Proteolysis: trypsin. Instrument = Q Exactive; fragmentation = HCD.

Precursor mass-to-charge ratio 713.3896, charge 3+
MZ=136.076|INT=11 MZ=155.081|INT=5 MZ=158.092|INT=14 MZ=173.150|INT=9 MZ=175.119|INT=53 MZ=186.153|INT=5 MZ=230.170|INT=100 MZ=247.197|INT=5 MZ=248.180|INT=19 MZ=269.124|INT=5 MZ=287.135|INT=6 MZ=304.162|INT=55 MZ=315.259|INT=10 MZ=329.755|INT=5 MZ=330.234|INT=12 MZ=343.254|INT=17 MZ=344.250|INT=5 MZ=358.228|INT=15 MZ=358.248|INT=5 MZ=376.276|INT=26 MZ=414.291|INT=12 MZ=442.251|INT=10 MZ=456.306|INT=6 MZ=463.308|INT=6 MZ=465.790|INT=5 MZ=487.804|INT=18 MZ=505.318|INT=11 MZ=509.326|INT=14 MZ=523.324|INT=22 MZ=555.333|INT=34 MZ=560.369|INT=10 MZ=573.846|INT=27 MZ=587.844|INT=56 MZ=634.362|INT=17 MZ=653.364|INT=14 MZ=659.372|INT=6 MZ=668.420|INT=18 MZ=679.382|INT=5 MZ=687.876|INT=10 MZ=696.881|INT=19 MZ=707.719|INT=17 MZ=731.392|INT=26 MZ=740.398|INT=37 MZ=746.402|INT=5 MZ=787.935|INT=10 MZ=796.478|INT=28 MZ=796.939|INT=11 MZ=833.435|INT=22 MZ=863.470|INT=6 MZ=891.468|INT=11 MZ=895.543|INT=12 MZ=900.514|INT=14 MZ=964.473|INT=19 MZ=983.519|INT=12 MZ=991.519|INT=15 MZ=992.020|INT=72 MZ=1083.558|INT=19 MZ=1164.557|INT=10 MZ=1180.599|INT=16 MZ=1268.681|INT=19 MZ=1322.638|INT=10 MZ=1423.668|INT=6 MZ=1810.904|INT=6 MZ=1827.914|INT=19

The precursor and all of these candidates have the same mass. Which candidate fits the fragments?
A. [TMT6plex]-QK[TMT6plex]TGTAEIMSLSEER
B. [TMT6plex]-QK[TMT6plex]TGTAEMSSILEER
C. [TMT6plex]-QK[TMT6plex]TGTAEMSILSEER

B, namely [TMT6plex]-QK[TMT6plex]TGTAEMSSILEER.

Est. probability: 0.99
Peak labels: 158.092 = y1-NH3, 175.119 = y1, 230.170 = cleaved tag, 287.135 = y2-NH3, 304.162 = y2, 330.234 = a1, 358.228 = b1, 358.248 = b2(2+), 487.804 = b5(2+), 523.324 = b6(2+), 587.844 = b7(2+), 653.364 = b8(2+), 659.372 = y5, 687.876 = b9-H2O(2+), 696.881 = b9(2+), 707.719 = precursor-NH3(3+), 731.392 = b10-H2O(2+), 740.398 = b10(2+), 746.402 = y6, 787.935 = b11-H2O(2+), 796.939 = b11(2+), 833.435 = y7, 964.473 = y8, 1164.557 = y10, 1423.668 = y13